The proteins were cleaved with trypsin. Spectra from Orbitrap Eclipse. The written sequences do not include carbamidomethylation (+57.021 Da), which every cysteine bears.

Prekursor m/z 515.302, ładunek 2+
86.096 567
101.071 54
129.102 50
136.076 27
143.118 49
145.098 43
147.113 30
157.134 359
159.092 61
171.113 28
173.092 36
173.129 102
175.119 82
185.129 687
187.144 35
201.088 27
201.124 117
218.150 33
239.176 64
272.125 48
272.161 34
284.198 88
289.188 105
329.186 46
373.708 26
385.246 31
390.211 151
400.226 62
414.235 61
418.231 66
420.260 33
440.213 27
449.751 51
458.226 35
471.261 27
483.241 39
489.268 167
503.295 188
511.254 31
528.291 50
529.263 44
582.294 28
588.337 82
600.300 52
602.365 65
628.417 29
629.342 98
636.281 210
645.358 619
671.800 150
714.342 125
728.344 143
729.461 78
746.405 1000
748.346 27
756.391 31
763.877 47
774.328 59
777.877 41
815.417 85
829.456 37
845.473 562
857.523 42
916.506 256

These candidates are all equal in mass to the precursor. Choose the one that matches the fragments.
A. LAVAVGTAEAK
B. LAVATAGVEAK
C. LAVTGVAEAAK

LAVTGVAEAAK, option C.

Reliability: very strong, 99%
Annotation: y8 = 746.405 | b2 = 185.129 | y7 = 645.358 | immonium L/I = 86.096 | y9 = 845.473 | a2 = 157.134 | y10 = 916.506 | y5 = 489.268 | y2-17 = 201.124 | y3 = 289.188 | b3 = 284.198 | y6 = 588.337 | y4 = 418.231 | y9-18(2+) = 414.235 | y10-18(2+) = 449.751 | y1-18 = 129.102 | int AV-28 = 143.118 | int AEA = 272.125 | int AE-28 = 173.092 | y3-17 = 272.161 | y2 = 218.150 | b4 = 385.246 | y1 = 147.113 | int AV = 171.113 | int AE = 201.088 | y5-18 = 471.261 | y8(2+) = 373.708